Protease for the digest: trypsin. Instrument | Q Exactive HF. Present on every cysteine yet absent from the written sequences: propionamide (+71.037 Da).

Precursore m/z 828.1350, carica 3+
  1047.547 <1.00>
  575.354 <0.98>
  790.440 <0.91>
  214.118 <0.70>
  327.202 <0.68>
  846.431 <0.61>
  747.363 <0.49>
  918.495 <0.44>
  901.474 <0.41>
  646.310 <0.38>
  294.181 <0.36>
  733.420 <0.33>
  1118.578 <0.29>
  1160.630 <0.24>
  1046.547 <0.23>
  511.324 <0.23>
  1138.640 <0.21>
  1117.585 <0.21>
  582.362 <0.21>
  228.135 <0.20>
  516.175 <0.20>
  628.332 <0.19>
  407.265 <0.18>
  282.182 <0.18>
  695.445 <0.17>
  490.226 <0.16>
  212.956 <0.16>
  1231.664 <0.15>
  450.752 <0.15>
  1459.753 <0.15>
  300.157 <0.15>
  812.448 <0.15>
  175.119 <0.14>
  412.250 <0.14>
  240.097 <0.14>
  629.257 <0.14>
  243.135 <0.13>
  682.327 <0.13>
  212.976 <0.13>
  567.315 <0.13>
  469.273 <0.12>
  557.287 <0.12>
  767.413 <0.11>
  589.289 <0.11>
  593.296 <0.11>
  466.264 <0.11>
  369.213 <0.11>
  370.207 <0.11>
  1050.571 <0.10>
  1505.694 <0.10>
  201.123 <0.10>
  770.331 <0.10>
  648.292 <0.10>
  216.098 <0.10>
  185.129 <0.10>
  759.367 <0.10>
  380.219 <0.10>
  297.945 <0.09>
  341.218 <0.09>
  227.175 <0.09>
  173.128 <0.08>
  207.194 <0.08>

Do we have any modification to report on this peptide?
No, there is none to report.

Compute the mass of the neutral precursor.
M = (m/z − 1.00728) × 3 = 2481.383 Da.

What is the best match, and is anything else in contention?
VNLLAALTNIDLALEQGSAPALFK 99%

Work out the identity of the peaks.
185.13 -> int LA; 214.12 -> b(2); 216.10 -> int TN; 227.18 -> int LL; 228.14 -> int NL; 243.14 -> int LE; 282.18 -> int PAL; 294.18 -> y(2); 300.16 -> int DLA; 327.20 -> b(3); 341.22 -> int NLL; 407.27 -> y(3); 450.75 -> y(9)-H2O^2; 511.32 -> b(5); 575.35 -> y(5); 582.36 -> b(6); 695.45 -> b(7); 733.42 -> y(7); 790.44 -> y(8); 901.47 -> y(9)-NH3; 918.50 -> y(9); 1047.55 -> y(10); 1138.64 -> b(11); 1160.63 -> y(11); 1231.66 -> y(12)
Probably mixed in: QAADM(ox)ILLDDNFASIVTGVEEGR (3+), giving 175.12 -> y(1); 490.23 -> y(4); 589.29 -> y(5); 747.36 -> y(7); 759.37 -> b(7); 846.43 -> y(8); 1046.55 -> y(10); 1117.59 -> y(11)